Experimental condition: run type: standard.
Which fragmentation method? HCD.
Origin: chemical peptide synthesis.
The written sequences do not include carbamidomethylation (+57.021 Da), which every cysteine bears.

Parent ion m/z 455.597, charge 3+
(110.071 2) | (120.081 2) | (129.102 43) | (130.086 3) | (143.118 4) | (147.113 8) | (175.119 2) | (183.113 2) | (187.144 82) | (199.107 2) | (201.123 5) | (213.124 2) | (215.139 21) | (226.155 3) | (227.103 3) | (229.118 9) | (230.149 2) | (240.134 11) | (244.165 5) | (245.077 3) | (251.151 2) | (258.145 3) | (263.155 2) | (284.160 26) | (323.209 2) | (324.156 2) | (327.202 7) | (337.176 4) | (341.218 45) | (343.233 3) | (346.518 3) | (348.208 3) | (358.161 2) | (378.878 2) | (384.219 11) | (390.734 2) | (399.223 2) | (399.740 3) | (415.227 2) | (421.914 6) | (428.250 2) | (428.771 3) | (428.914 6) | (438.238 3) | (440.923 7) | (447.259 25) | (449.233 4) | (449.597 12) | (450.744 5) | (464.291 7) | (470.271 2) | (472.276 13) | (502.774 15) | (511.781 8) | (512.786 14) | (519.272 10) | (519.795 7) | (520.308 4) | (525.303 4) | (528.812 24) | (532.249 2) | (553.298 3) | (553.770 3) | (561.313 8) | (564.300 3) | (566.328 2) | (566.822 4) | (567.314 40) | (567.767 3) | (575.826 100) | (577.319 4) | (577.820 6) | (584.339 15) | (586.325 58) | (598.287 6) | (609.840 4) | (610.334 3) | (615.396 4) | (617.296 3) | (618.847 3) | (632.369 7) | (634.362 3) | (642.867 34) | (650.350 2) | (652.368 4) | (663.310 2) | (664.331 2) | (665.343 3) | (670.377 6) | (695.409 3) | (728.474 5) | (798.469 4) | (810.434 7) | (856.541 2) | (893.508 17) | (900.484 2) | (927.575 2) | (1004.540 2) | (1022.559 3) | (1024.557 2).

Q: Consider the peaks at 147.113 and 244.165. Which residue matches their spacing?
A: gap=97.052; residue=proline (P); residue mass=97.053

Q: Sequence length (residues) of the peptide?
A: 12 residues.

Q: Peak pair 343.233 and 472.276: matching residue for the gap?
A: The gap is 129.043, which matches glutamate (E), residue mass 129.043.

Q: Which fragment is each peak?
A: 147.113 y1 +K, 244.165 y2 +P, 341.218 y3 +P, 567.314 y5 +PE, 284.160 y5++, 695.409 y6 +K, 348.208 y6++, 893.508 y8 +PT, 447.259 y8++, 1022.559 y9 +E, 511.781 y9++, 575.826 y10++ +K, 384.219 y10+++, 632.369 y11++ +I, 421.914 y11+++, 215.139 b2 +TI, 343.233 b3 +K, 472.276 b4 +E, 670.377 b6 +PT, 798.469 b7 +K, 399.740 b7++, 512.786 b9++ +PE, 561.313 b10++ +P, 609.840 b11++ +P, 129.102 y1-H2O, 130.086 y1-NH3, 226.155 y2-H2O, 323.209 y3-H2O, 1004.540 y9-H2O, 502.774 y9-H2O++, 566.822 y10-H2O++, 652.368 b6-H2O, 390.734 b7-H2O++, 187.144 a2, 449.597 p-H2O+++, 199.107 internal-PT, 227.103 internal-EP, 230.149 internal-TK, 240.134 internal-KE-H2O, 258.145 internal-KE, 324.156 internal-PEP, 327.202 internal-PTK, 553.298 internal-PTKPE, 650.350 internal-PTKPEP

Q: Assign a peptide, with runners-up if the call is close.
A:
- TIKEPTKPEPPK (99%)